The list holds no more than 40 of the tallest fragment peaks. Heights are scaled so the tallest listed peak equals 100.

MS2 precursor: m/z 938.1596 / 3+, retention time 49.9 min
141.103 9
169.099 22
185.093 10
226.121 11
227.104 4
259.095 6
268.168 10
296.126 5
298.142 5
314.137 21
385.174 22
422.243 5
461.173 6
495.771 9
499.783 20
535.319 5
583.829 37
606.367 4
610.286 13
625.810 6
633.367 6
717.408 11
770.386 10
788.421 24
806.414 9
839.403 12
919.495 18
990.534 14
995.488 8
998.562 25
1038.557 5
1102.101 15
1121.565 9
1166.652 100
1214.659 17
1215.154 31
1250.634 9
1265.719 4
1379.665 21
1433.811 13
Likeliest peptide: SPEAPQPVIAMEEPAVPAPLPKKISSE
Conf.: 75%
Could also be: PSEAPQPVIAMEEPAVPAPLPKKISSE [15%]
Observed mass: 2811.457 Da
What each peak is, taking the likeliest candidate:
185.093: b2
268.168: int(PAV)
296.126: b3-H2O
298.142: int(PEA)
314.137: b3
385.174: b4
422.243: int(PQPV)
461.173: int(AMEE)
535.319: y10^2
606.367: int(PQPVIA)
610.286: b6
633.367: y12^2
717.408: y14^2
806.414: b8
919.495: b9
990.534: b10
1102.101: y21^2
1121.565: b11
1214.659: y23^2
1215.154: y23^2 13C
1250.634: b12
1379.665: b13
1433.811: y14

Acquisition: Taxon: Homo sapiens. Fragmentation was done with HCD.